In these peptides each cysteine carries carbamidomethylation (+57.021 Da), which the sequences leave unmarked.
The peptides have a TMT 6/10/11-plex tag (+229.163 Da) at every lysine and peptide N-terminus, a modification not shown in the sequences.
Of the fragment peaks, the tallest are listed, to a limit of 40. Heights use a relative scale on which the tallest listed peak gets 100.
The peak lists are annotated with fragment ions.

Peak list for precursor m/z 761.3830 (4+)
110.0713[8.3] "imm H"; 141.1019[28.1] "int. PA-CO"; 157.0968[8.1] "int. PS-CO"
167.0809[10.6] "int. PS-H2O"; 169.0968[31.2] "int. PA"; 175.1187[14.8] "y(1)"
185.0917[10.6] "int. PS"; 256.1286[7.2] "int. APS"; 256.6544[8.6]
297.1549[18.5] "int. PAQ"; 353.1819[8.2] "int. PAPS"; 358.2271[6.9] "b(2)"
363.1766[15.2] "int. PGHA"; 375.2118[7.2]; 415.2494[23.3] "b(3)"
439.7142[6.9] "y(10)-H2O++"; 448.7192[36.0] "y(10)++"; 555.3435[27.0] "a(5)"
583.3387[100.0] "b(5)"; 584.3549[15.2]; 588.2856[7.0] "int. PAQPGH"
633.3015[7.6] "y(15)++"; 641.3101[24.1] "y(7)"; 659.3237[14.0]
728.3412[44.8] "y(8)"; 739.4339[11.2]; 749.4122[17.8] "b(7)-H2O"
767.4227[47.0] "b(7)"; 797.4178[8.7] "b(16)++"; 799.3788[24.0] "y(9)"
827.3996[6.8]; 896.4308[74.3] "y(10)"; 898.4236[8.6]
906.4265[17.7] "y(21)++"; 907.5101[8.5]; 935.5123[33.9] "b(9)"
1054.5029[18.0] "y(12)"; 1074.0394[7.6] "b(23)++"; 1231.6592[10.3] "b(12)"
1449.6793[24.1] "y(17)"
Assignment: GAGPAPSPAPAQPGHAPSPGGSAPASGGGSAHR (good, 90%)
Modifications: only the fixed ones | Calculated monoisotopic mass: 3041.5019 Da | Precursor error: +0.3 ppm | Matched intensity: 90% | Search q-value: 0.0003 | Protein match: Apoptotic chromatin condensation inducer 1 (ACIN1, A0A8V0XM45) | Position in protein: 804-836 | Neutral mass: 3041.503 Da | Order not fixed by the main ion series: G1-A2, P4-A5, P6-S7, P8-A9, P10-Q12, P13-A16, P17-S18, P19-G21, S22-A23, G27-H32

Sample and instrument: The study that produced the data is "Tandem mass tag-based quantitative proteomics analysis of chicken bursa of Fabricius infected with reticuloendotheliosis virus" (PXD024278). Species of origin: Gallus gallus. Sample details: strain: specific-pathogen-free chicken; material: bursa of Fabricius; fraction: 5. Digestion enzyme: trypsin. The peptide ions were fragmented by HCD; the mass spectrometer was Q Exactive Plus.